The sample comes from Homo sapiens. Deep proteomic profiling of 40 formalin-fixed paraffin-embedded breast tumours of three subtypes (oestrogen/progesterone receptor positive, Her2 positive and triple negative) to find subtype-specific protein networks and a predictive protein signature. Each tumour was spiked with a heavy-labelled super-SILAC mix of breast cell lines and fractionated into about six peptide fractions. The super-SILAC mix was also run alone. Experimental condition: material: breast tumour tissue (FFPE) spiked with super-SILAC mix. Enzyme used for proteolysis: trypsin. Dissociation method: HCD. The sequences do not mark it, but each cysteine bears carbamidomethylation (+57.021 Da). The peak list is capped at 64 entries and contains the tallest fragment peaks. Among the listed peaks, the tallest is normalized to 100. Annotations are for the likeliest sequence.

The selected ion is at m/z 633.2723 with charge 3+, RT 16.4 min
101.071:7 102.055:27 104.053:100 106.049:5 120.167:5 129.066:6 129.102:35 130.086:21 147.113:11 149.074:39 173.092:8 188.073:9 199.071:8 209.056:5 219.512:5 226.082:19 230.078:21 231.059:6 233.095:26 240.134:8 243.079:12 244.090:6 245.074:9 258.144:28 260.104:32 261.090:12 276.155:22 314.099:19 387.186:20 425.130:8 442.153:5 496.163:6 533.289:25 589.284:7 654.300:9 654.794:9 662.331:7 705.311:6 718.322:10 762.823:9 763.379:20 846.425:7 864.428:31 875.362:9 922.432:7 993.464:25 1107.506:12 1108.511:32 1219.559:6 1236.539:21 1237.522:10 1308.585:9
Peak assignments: y1 at 147.11; y2 at 276.16; y4 at 533.29; y5 at 662.33; y6 at 763.38; y7 at 864.43; y8 at 993.46; y9 at 1108.51; y10 at 1237.52; y11 at 1308.59; y11 2+ at 654.79; y12 2+ at 705.31; y13 2+ at 762.82; b2 at 260.10; y1-H2O at 129.10; y1-NH3 at 130.09; y2-H2O at 258.14; y3-H2O at 387.19; y7-H2O at 846.43; y15-NH3 2+ at 875.36; b2-NH3 at 243.08; int. TA at 173.09; int. ND at 230.08; int. EN[Deamidated] at 245.07; imm(Q) at 101.07; imm(E) at 102.06; imm(M) at 104.05
Rank 1: MQNDTAEN[Deamidated]ETTEKEEK
Estimated confidence: very likely, 95%
Next best: none
PTMs: deamidation on N8
Elemental formula: C74H120N20O36S
Monoisotopic mass: 1896.7895 Da
Precursor error: +2.9 ppm
Cleavages seen: 13 of 15
Protein: Caldesmon (CALD1, Q05682)
Measured neutral mass: 1896.795 Da
Stretches of unproven order: M1-Q2, K13-E14